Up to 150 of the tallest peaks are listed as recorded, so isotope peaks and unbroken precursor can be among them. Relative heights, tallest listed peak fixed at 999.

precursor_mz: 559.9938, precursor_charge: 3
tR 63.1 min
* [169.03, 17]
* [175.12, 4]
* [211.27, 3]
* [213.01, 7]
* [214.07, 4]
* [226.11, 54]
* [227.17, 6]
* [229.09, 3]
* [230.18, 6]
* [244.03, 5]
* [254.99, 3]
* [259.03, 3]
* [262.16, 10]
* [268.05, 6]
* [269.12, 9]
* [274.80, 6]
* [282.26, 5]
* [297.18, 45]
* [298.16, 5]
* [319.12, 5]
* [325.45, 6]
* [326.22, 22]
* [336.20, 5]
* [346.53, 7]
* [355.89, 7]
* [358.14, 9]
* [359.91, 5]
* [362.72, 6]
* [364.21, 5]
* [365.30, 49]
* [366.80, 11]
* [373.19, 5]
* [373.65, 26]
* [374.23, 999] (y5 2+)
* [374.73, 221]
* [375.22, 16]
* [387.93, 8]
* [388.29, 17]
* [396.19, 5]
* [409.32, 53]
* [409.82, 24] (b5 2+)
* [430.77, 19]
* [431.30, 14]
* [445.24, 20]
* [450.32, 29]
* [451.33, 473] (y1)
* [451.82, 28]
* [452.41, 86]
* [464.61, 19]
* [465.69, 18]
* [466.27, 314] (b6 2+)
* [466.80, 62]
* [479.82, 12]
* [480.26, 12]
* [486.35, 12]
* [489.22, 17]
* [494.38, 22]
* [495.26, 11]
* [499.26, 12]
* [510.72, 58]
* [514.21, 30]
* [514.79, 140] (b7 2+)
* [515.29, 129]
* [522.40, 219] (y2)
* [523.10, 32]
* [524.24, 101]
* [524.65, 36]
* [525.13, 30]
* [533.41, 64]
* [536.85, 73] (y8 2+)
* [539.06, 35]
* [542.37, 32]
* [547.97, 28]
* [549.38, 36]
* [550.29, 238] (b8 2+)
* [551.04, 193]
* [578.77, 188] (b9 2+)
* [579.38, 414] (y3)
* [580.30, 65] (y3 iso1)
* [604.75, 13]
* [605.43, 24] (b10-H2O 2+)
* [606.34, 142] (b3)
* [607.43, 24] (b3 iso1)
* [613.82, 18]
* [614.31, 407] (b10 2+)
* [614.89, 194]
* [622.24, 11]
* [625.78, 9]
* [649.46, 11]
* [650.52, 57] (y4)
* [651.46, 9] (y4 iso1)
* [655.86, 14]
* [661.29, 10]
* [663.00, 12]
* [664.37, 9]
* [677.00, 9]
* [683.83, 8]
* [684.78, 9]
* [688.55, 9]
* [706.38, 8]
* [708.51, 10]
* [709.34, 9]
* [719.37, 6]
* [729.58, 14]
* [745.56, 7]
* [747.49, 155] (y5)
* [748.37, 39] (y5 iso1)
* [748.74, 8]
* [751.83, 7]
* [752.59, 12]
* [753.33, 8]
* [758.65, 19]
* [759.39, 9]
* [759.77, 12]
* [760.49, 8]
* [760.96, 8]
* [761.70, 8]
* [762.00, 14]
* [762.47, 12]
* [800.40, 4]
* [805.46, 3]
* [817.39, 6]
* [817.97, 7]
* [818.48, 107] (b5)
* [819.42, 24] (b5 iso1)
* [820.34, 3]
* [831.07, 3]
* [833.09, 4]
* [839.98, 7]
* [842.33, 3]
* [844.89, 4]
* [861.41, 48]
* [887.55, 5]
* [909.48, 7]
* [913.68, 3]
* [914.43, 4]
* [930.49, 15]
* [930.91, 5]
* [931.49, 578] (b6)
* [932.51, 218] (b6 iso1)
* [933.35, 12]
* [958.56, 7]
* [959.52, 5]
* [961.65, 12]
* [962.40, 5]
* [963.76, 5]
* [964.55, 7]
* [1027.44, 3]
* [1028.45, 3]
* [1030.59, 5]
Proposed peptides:
* [TMTpro]-SDVPDLPAGAK[TMTpro] | near certain
Modified residues: a TMTpro tag on the N-terminus and a TMTpro tag on K11
Monoisotopic mass: 1676.9594 Da
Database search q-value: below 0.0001
Protein: Carrier domain-containing protein (KY5_2298c, A0A291Q723)
Taxon: Streptomyces formicae

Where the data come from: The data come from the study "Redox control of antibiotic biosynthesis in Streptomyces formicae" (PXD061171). Sample organism: Streptomyces formicae. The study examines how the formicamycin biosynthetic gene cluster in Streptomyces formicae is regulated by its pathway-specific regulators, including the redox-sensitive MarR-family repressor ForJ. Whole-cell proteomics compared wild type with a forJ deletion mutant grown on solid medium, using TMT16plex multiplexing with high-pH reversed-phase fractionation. The protein sample was treated with trypsin for digestion. Spectra from Orbitrap Eclipse, fragmentation method CID. Fragment m/z values are accurate only to about 0.5.